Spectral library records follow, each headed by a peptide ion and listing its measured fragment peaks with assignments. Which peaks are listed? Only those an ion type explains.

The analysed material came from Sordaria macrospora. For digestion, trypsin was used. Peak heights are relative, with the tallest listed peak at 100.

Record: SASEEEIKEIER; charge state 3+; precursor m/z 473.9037
(102.06; 4) <immonium E>
(131.08; 100) <a2>
(141.07; 1) <b2-H2O>
(159.08; 35) <b2>
(175.12; 16) <y1>
(189.09; 15) <int(SE-CO)>
(199.07; 2) <int(SE-H2O)>
(217.08; 23) <int(SE)>
(231.10; 2) <int(EE-CO)>
(241.08; 6) <int(EE-H2O)>
(242.19; 1) <int(IK)>
(259.09; 10) <int(EE)>
(304.16; 5) <y2>
(328.11; 1) <int(SEE-H2O)>
(337.69; 2) <y5^2>
(346.12; 8) <int(SEE)>
(371.23; 1) <int(EIK)>
(372.17; 2) <int(EEI)>
(394.24; 6) <y6^2>
(417.24; 14) <y3>
(449.75; 6) <y7-H2O^2>
(458.76; 4) <y7^2>
(514.27; 13) <y8-H2O^2>
(523.28; 20) <y8^2>
(528.27; 6) <y4-H2O>
(546.29; 37) <y4>
(578.79; 12) <y9-H2O^2>
(587.80; 12) <y9^2>
(622.31; 5) <y10-H2O^2>
(631.31; 82) <y10^2>
(657.35; 2) <y5-NH3>
(657.83; 5) <y11-H2O^2>
(666.84; 10) <y11^2>
(674.38; 46) <y5>
(787.47; 36) <y6>
(916.51; 21) <y7>
(1027.54; 2) <y8-H2O>
(1045.55; 28) <y8>
Confidence: high

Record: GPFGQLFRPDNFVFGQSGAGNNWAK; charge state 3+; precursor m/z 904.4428
(186.09; 9) <int(GQ)>
(218.15; 7) <y2>
(302.15; 8) <b3>
(327.13; 10) <int(PDN)>
(404.23; 8) <y3>
(430.21; 9) <int(PFGQ)>
(452.25; 32) <b8^2>
(518.28; 13) <y4>
(632.31; 7) <y5>
(688.84; 29) <b12^2>
(689.34; 100) <y6>
(760.37; 14) <y7>
(817.40; 85) <y8>
(1015.46; 8) <y10-NH3>
(1071.50; 8) <y11-H2O>
(1072.48; 10) <y11-NH3>
(1089.51; 87) <y11>
(1219.55; 18) <y12-NH3>
(1229.59; 71) <b11>
(1236.56; 59) <y12>
(1376.69; 10) <b12>
(1475.73; 21) <b13>
(1476.74; 35) <b13 M+1>
Confidence: high

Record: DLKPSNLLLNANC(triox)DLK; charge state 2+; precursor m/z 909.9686
(129.10; 100) <y1-H2O>
(130.09; 23) <y1-NH3>
(147.11; 24) <y1>
(201.12; 12) <a2>
(242.19; 6) <y2-H2O>
(260.20; 41) <y2>
(299.13; 6) <int(PSN)>
(339.20; 4) <b3-H2O>
(357.21; 5) <b3>
(375.22; 25) <y3>
(412.22; 15) <int(PSNL)>
(452.11; 5) <int(ANC(triox)D)>
(525.30; 16) <int(PSNLL)>
(526.22; 23) <y4>
(638.39; 15) <int(PSNLLL)>
(640.26; 10) <y5>
(694.27; 8) <y6-NH3>
(711.30; 28) <y6>
(768.42; 11) <b7>
(808.31; 14) <y7-NH3>
(825.34; 45) <y7>
(853.51; 4) <a8>
(863.51; 5) <b8-H2O>
(864.49; 5) <b8-NH3>
(881.51; 16) <b8>
(921.40; 12) <y8-NH3>
(938.43; 30) <y8>
(994.60; 17) <b9>
(1051.50; 10) <y9>
(1108.63; 10) <b10>
(1179.68; 4) <b11>
(1293.71; 7) <b12>
(1445.69; 7) <y13-NH3>
(1462.72; 30) <y13>
Confidence: fairly high